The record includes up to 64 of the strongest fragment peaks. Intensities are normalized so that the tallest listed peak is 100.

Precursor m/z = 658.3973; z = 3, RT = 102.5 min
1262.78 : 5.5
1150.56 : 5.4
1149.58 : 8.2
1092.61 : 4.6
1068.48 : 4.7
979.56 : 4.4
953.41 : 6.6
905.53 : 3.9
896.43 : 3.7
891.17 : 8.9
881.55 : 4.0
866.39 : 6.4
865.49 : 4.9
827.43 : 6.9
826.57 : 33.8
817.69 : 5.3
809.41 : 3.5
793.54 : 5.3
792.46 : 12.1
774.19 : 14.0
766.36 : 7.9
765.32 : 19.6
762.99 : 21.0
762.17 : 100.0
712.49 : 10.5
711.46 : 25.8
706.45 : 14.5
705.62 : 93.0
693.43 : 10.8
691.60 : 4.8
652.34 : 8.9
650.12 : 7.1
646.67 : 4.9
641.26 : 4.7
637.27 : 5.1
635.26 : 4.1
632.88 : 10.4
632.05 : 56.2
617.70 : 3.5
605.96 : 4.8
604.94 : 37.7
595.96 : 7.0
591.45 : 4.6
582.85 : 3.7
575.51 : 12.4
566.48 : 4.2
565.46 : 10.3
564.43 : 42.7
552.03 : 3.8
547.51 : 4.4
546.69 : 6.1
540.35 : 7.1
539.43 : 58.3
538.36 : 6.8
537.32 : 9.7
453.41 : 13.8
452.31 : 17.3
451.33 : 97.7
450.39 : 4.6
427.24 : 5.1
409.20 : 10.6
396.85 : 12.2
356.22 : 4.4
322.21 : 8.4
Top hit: AVQQPDGLAVLGIFLK[+304.2071] 0.99
Chemical formula: C86[13C]7H154N20[15N]2O24
Share of listed intensity explained: 57%
Bond coverage: 8 of 15
Source protein: Carbonic anhydrase 2 (CA2, P00918)
Measured neutral mass: 1972.170 Da
Stretches of unproven order: A1-Q4, P5-L8, A9-V10
Labelled peaks:
ion	m/z
b15^2	762.17
y1	451.33
b14^2	705.62
b13^2	632.05
y2	564.43
y3	711.46
y1 iso1	452.31
y12^2	774.19
b12^2	575.51
y3-H2O	693.43
b4-H2O	409.20
y3 iso1	712.49
y2 iso1	565.46
b12	1149.58
b13	1262.78
b12 iso1	1150.56
b4	427.24
b11	1092.61
y3^2	356.22
b10	979.56
y5	881.55
y8^2	582.85
b8	809.41

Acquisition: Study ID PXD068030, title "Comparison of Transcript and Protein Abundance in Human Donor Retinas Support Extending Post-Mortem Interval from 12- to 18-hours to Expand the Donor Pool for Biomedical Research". The biological material was derived from Homo sapiens. Recorded for this sample: material: retina (macular punch inferior to fovea); mixed in multiplex: post-mortem interval 12 h and 18 h, 7 donors; fraction: high pH fraction 32% acetonitrile. Proteins were digested with trypsin. The instrument was Orbitrap Eclipse, and the fragmentation method was CID. Fragment tolerance: 0.5 m/z.